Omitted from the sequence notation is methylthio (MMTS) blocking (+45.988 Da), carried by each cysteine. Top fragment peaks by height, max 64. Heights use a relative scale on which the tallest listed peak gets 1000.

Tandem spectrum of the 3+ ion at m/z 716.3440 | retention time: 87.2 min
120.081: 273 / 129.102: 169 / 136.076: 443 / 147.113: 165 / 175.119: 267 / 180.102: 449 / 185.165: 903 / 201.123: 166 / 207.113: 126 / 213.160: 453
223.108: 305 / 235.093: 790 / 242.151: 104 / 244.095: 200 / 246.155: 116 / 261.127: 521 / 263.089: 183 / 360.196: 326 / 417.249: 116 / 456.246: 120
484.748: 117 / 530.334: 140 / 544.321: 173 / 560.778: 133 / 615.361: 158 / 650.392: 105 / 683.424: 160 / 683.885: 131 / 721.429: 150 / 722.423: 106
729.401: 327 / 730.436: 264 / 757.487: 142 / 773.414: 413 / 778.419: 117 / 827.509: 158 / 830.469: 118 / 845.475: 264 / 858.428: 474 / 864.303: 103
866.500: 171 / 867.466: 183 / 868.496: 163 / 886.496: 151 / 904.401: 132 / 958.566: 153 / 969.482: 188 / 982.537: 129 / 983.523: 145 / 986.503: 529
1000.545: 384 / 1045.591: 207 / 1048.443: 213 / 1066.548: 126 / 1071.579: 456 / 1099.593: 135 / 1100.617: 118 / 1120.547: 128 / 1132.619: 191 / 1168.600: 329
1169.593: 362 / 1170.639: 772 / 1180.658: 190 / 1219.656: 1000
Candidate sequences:
#1 ISDQCPSSLAIQENANALAR - 0.99
Modified residues: only the fixed ones | Chemical formula: C87H147N27O32S2 | Calculated mass: 2146.0147 Da | Precursor error: -2.1 ppm | Share of listed intensity explained: 15% | Cleavages seen: 8 of 19 | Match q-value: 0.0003 | Protein's organism: Rattus norvegicus | Precursor neutral mass: 2146.010 Da
Interpreted peaks:
120.081: 273 = ? / 129.102: 169 = ? / 136.076: 443 = ? / 147.113: 165 = ? / 175.119: 267 = y1 / 180.102: 449 = ? / 185.165: 903 = ? / 201.123: 166 = b2 / 207.113: 126 = ? / 213.160: 453 = ?
223.108: 305 = ? / 235.093: 790 = ? / 242.151: 104 = ? / 244.095: 200 = ? / 246.155: 116 = y2 / 261.127: 521 = ? / 263.089: 183 = ? / 360.196: 326 = ? / 417.249: 116 = ? / 456.246: 120 = int PSSLA
484.748: 117 = y9-H2O++ / 530.334: 140 = ? / 544.321: 173 = y5 / 560.778: 133 = ? / 615.361: 158 = y6 / 650.392: 105 = ? / 683.424: 160 = ? / 683.885: 131 = ? / 721.429: 150 = ? / 722.423: 106 = ?
729.401: 327 = y7 / 730.436: 264 = ? / 757.487: 142 = ? / 773.414: 413 = ? / 778.419: 117 = ? / 827.509: 158 = ? / 830.469: 118 = ? / 845.475: 264 = ? / 858.428: 474 = ? / 864.303: 103 = ?
866.500: 171 = ? / 867.466: 183 = ? / 868.496: 163 = ? / 886.496: 151 = ? / 904.401: 132 = ? / 958.566: 153 = ? / 969.482: 188 = y9-NH3 / 982.537: 129 = ? / 983.523: 145 = ? / 986.503: 529 = y9
1000.545: 384 = ? / 1045.591: 207 = ? / 1048.443: 213 = b10 / 1066.548: 126 = ? / 1071.579: 456 = ? / 1099.593: 135 = y10 / 1100.617: 118 = ? / 1120.547: 128 = ? / 1132.619: 191 = ? / 1168.600: 329 = ?
1169.593: 362 = ? / 1170.639: 772 = ? / 1180.658: 190 = ? / 1219.656: 1000 = ?

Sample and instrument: The sample originates from Rattus norvegicus. The sample: strain: BXH6 recombinant inbred; material: liver; genotype: wild type. Enzyme: trypsin. Instrument: Orbitrap Exploris 480 (fragmentation by HCD).